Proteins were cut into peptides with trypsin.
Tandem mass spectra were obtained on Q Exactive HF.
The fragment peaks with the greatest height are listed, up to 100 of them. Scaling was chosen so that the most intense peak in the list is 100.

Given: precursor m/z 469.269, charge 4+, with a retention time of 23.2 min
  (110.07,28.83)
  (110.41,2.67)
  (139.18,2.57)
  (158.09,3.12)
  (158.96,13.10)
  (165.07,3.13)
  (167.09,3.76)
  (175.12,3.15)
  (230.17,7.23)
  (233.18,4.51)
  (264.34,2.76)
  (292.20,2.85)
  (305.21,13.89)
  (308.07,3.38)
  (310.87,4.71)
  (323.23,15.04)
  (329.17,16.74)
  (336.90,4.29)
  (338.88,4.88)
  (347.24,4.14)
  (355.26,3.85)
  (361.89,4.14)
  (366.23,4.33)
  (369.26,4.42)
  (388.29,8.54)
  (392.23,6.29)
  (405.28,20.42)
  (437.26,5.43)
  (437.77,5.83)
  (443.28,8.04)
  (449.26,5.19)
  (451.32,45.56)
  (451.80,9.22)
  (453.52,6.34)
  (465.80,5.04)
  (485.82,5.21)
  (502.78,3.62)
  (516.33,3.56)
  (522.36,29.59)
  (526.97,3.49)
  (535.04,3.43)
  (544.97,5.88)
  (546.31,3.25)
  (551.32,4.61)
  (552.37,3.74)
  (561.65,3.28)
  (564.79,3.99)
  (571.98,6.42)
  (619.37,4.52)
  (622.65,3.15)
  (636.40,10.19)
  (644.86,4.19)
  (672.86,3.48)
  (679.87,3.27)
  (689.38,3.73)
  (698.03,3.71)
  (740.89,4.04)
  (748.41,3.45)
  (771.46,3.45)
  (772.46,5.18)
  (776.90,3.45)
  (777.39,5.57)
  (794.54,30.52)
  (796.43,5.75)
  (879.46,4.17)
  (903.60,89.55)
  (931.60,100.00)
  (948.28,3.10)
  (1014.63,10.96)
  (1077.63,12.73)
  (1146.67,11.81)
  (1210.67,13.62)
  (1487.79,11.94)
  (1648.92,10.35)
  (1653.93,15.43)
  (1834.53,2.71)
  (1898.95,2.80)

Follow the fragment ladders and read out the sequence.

The precursor sits at m/z 469.269 with charge 4+, so the neutral mass is 1873.047 Da.

y ions, from the C-terminus, starting at water plus a proton (19.018):
y1 451.32: +432.30 = K(+304.21)
y2 522.36: +71.04 = A
y3 636.40: +114.04 = N
y4 796.43: +160.03 = C(+57.02)
From the final y ion to the whole peptide (MH+): 1077.62 = an open gap

b-ion ladder, read starting at the N-terminus, from a single proton (1.007):
b2 794.54: +793.53 = a gap that may be G + K(+304.21), after taking off the terminal +304.21 (this step gives no order)
b3 931.60: +137.06 = H

Between the cleavages of b 931.60 and y 796.43, by the precursor mass: 147.03 = M(+15.99)

Result: [gap 793.53]HM(ox)C(cam)NAK(tmtpro), incomplete where a mass is shown.

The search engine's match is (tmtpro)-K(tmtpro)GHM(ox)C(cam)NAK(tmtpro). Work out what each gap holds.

(tmtpro)-K(tmtpro)G accounts for the 793.53 gap (calc. 793.531).
Peptide mass: 1873.048 Da (calculated).

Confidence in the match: 99%
Interpreted peaks: 110.07: imm H, 305.21: cleaved tag, 308.07: internal-M(ox)C(cam), 369.26: b1^2, 451.32: y1, 522.36: y2, 619.37: y3-17, 636.40: y3, 794.54: b2, 796.43: y4, 903.60: a3, 931.60: b3, 1014.63: b4-64